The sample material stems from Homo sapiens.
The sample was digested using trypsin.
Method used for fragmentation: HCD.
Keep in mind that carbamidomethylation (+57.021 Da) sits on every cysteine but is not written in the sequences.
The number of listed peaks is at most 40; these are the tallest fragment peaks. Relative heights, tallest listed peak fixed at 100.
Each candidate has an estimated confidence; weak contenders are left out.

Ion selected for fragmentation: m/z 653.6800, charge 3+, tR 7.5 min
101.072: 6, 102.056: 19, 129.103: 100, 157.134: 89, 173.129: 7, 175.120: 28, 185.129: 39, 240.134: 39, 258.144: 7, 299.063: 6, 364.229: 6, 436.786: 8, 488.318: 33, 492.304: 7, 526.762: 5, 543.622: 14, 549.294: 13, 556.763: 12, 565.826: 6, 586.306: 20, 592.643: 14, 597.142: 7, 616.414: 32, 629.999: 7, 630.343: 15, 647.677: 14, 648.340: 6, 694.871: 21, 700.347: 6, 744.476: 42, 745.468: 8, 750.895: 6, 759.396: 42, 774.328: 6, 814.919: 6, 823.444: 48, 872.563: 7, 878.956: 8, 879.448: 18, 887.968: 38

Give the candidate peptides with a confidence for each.
ALEKEEEEEKQKSLLR
Match probability: 0.90

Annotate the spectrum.
101.072 Imm-Q
102.056 Imm-E
157.134 a2
175.120 y1
185.129 b2
240.134 int EK-H2O
258.144 int EK
364.229 y6-NH3++
436.786 y7++
488.318 y4
492.304 y8-H2O++
549.294 y13+++
565.826 y9++
616.414 y5
630.343 y10++
647.677 parent-H2O+++
694.871 y11++
700.347 b6
744.476 y6
750.895 y12-NH3++
759.396 y12++
814.919 y13-NH3++
823.444 y13++
872.563 y7
878.956 y14-H2O++
879.448 y14-NH3++
887.968 y14++